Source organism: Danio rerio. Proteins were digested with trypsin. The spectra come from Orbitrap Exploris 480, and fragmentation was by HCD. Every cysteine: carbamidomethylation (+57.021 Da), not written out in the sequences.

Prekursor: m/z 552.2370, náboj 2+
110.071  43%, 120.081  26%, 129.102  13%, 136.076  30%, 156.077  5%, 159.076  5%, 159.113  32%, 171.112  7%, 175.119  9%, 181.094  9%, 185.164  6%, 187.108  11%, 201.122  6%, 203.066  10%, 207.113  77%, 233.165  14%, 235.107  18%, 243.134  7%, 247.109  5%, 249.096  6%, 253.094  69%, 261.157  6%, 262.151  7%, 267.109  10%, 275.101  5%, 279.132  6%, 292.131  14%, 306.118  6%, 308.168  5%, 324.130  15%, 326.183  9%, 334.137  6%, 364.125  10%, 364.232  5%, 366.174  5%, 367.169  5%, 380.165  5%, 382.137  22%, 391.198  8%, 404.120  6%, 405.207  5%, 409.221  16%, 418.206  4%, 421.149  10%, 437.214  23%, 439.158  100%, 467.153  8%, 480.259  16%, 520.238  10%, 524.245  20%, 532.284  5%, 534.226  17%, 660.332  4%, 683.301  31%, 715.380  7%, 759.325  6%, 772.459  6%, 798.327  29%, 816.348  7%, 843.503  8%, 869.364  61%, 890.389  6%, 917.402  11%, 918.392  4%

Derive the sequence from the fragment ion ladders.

Precursor record: m/z 552.2370 | charge 2+ | neutral mass 1102.459 Da.

y series, read from the C-terminus, starting from water plus a proton (19.018):
y1 175.119: +156.101 = R
y2 262.151: +87.032 = S
y3 391.198: +129.047 = E
y4 520.238: +129.040 = E
y5 683.301: +163.063 = Y
y6 798.327: +115.026 = D
y7 869.364: +71.037 = A
From the last y ion to the intact peptide (MH+): 234.10 = possibly A + Y, or F + S, or H + P

Result: {234.10}ADYEESR, incomplete where a mass is shown.

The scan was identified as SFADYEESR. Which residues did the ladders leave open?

234.10 Da is SF, whose residues add up to 234.100.
Calculated mass 1102.457 Da; observed 1102.459 Da.

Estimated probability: 99%
Annotation:
m/z 120.081: imm(F)
m/z 136.076: imm(Y)
m/z 175.119: y1
m/z 207.113: a2
m/z 235.107: b2
m/z 262.151: y2
m/z 334.137: int(FAD)
m/z 391.198: y3
m/z 520.238: y4
m/z 683.301: y5
m/z 798.327: y6
m/z 869.364: y7